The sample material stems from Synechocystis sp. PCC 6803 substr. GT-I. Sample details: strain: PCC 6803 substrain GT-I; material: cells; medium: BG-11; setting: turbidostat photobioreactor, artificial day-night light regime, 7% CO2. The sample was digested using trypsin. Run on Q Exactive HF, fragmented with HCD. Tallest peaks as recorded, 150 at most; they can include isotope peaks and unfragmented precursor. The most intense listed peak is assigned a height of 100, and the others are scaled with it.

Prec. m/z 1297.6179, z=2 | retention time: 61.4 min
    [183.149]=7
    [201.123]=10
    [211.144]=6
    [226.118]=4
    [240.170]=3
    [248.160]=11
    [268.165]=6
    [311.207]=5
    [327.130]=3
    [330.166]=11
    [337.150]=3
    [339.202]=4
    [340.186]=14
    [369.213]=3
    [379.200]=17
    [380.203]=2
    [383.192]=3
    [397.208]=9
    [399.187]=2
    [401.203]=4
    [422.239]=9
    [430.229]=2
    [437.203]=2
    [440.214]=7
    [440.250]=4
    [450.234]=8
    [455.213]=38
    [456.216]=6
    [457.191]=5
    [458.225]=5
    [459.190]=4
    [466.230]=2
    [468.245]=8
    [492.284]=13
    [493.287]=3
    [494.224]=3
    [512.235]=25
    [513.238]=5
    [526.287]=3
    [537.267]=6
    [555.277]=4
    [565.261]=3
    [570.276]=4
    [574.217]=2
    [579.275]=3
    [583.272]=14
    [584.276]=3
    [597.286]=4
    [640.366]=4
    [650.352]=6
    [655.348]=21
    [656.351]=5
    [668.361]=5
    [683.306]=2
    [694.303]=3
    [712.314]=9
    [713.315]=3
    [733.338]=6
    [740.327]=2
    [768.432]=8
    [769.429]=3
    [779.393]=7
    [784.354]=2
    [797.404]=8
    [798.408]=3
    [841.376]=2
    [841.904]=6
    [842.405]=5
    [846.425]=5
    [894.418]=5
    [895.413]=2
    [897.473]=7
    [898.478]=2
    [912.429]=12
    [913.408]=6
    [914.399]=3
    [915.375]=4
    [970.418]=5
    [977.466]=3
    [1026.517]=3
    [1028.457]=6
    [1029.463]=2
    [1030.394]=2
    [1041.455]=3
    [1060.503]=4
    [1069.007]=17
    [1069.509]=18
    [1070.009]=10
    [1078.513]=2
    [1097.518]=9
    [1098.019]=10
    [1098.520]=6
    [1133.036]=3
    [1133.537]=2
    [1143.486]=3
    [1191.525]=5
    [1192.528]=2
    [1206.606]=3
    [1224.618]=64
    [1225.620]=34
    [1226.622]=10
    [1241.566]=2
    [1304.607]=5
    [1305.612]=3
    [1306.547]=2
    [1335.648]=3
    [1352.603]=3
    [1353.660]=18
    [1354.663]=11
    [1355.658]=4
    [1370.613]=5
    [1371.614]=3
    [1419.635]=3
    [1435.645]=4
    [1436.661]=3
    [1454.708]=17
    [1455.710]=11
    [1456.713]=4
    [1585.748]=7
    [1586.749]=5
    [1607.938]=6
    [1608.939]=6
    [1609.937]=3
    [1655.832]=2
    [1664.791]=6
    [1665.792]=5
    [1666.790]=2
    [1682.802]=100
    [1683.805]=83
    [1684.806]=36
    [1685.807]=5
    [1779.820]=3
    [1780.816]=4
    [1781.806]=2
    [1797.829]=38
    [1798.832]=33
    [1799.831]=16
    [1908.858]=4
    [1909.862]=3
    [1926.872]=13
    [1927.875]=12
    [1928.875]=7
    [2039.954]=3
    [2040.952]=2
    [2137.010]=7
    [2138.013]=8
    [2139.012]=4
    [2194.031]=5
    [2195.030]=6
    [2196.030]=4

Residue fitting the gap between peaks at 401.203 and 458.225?
gap=57.022; residue=glycine (G); residue mass=57.021

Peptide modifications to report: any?
Nope.

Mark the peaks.
- y2, 248.16
- y3, 379.20
- y4, 492.28
- y5, 655.35
- y6, 768.43
- y7, 897.47
- y8, 1026.52
- y10, 1224.62
- y11, 1353.66
- y12, 1454.71
- y13, 1585.75
- y14, 1682.80
- y14++, 841.90
- y15, 1797.83
- y16, 1926.87
- y17, 2039.95
- y18, 2137.01
- y18++, 1069.01
- y19, 2194.03
- y19++, 1097.52
- y20++, 1133.04
- b2, 201.12
- b3, 330.17
- b4, 401.20
- b5, 458.23
- b6, 555.28
- b7, 668.36
- b8, 797.40
- b9, 912.43
- b12, 1241.57
- b13, 1370.61
- y10-H2O, 1206.61
- y11-H2O, 1335.65
- y14-H2O, 1664.79
- y15-H2O, 1779.82
- y16-H2O, 1908.86
- y18-NH3++, 1060.50
- b4-H2O, 383.19
- b5-H2O, 440.21
- b6-H2O, 537.27
- b7-H2O, 650.35
- b8-H2O, 779.39
- b9-H2O, 894.42
- b13-H2O, 1352.60
- a5, 430.23
- a7, 640.37
- PL-CO internal, 183.15
- PL internal, 211.14
- AGP internal, 226.12
- GPL internal, 268.17
- AGPL internal, 339.20
- PLE internal, 340.19
- GPLE internal, 397.21
- PLED internal, 455.21
- EPTE internal, 457.19
- PMTE internal, 459.19
- PTEEI internal, 570.28
- PLEDPM internal, 683.31
- PTEEIY internal, 733.34
- y3 iso1, 380.20
- PLED internal iso1, 456.22
- y4 iso1, 493.29
- y5 iso1, 656.35
- y6 iso1, 769.43
- b8 iso1, 798.41
- y14++ iso1, 842.41
- y7 iso1, 898.48
- y18++ iso1, 1069.51
- y18++ iso2, 1070.01
- y19++ iso1, 1098.02
- y19++ iso2, 1098.52
- y20++ iso1, 1133.54
- y10 iso1, 1225.62
- y10 iso2, 1226.62
- y11 iso1, 1354.66
- y11 iso2, 1355.66
- b13 iso1, 1371.61
- y12 iso1, 1455.71
- y12 iso2, 1456.71
- y13 iso1, 1586.75
- y14-H2O iso1, 1665.79
- y14-H2O iso2, 1666.79
- y14 iso1, 1683.81
- y14 iso2, 1684.81
- y14 iso3, 1685.81
- y15-H2O iso1, 1780.82
- y15-H2O iso2, 1781.81
- y15 iso1, 1798.83
- y15 iso2, 1799.83
- y16-H2O iso1, 1909.86
- y16 iso1, 1927.88
- y16 iso2, 1928.88
- y17 iso1, 2040.95
- y18 iso1, 2138.01
- y18 iso2, 2139.01
- y19 iso1, 2195.03
- y19 iso2, 2196.03

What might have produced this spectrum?
SIEAGPLEDPMTEPTEEIYLMTK
Match confidence: 0.99

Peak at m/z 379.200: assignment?
The m/z 379.200 peak is y3, meaning the last 3 residues (MTK), charge 1+.